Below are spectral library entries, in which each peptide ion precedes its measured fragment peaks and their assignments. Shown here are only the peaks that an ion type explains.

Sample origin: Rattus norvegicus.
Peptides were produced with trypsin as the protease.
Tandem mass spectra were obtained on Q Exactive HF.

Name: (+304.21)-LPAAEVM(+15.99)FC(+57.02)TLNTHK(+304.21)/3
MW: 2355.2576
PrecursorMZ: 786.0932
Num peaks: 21
110.071 38 immonium H
120.081 31 immonium F
305.214 39 whole tag
390.303 20 a1+
418.298 96 b1+
451.320 100 y1+
586.388 20 b3+
588.379 67 y2+
657.426 28 b4+
689.420 28 y3+
803.469 57 y4+
885.537 67 b6+
916.552 29 y5+
968.572 20 b7-CH4SO+
1017.604 27 y6+
1032.573 45 b7+
1177.633 20 y7+
1179.635 22 b8+
1324.699 34 y8+
1777.912 13 y13-CH4SO+
1874.974 38 y14-CH4SO+
Estimated probability: 99%

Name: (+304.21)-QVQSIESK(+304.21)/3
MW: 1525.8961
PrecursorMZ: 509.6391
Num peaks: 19
173.128 16 internal SI-CO
201.123 4 internal SI
228.134 5 internal VQ
243.134 5 internal IE
305.215 20 whole tag
405.278 7 a1+
433.273 100 b1+
451.320 64 y1+
504.347 10 a2+
532.342 69 b2+
538.352 71 y2+
649.384 20 y3-H2O+
660.400 42 b3+
667.395 66 y3+
719.437 8 a4+
729.422 75 b4-H2O+
747.432 55 b4+
780.479 8 y4+
867.511 9 y5+
Estimated probability: 99%

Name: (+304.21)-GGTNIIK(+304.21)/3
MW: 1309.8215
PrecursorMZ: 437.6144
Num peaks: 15
305.214 5 whole tag
362.236 6 b1+
419.257 11 b2+
434.293 1 y1-NH3+
451.319 73 y1+
492.310 5 a3+
502.294 15 b3-H2O+
520.305 19 b3+
564.403 39 y2+
606.352 14 a4+
616.337 9 b4-H2O+
634.347 100 b4+
677.487 2 y3+
719.437 10 a5+
747.431 15 b5+
Estimated probability: 99%

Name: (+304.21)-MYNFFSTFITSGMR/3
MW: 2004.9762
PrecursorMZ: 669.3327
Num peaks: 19
120.081 100 immonium F
136.076 16 immonium Y
158.092 4 y1-NH3+
175.119 29 y1+
249.123 3 internal TF
305.215 9 whole tag
436.255 15 b1+
450.213 4 y4+
551.260 15 y5+
599.318 10 b2+
664.344 19 y6+
685.366 4 a3+
713.361 48 b3+
811.412 13 y7+
832.435 9 a4+
860.429 32 b4+
912.460 9 y8+
999.493 22 y9+
1146.561 6 y10+
Estimated probability: 99%